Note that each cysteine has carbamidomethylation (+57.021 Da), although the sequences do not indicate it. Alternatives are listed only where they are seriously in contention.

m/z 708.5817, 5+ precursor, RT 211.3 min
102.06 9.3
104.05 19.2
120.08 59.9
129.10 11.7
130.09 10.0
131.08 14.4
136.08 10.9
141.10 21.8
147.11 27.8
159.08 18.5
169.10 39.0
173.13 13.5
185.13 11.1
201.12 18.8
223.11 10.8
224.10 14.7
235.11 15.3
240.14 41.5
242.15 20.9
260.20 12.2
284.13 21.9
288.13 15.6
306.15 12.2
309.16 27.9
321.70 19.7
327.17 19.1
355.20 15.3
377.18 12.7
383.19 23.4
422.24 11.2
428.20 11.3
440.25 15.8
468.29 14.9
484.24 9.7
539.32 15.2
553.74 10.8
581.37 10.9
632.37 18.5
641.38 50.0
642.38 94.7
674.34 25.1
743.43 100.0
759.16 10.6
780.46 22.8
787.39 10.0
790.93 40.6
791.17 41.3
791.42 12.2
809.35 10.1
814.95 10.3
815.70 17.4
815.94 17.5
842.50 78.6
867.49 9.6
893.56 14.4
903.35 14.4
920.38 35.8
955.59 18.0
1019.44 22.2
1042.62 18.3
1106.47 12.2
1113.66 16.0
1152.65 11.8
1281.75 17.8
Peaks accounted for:
y1 +K	147.11
y2 +I	260.20
y6	642.38
y6++	321.70
y7 +T	743.43
y8 +V	842.50
y9 +L	955.59
y10 +S	1042.62
y11 +A	1113.66
y13 +PA	1281.75
y13++	641.38
b2 +AS	159.08
b3 +F	306.15
b4 +A	377.18
b9	920.38
b10 +V	1019.44
b11 +S	1106.47
y1-H2O	129.10
y1-NH3	130.09
y13-H2O++	632.37
b3-H2O	288.13
b9-NH3	903.35
a2	131.08
internal-PA-CO	141.10
internal-PA	169.10
internal-SL-CO	173.13
internal-LA	185.13
internal-SL	201.12
internal-SF	235.11
internal-PAA	240.14
internal-LAG	242.15
internal-PAD	284.13
internal-PAAS	327.17
internal-PGSL	355.20
internal-PADV	383.19
internal-PGSLL	468.29
internal-PAASLV	539.32
internal-PGSLLL	581.37
imm(E)	102.06
imm(M)	104.05
imm(F)	120.08
Call: ASFANEDGQVSPGSLLLAGAIAGMPAASLVTPADVIK
Match confidence: 0.90
PTMs: none
Mass error: +9.4 ppm
Share of listed intensity explained: 73%
Organism: Homo sapiens
Precursor neutral mass: 3537.872 Da

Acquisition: The sample under study is from Homo sapiens. Digestion: trypsin. The fragmentation method was HCD.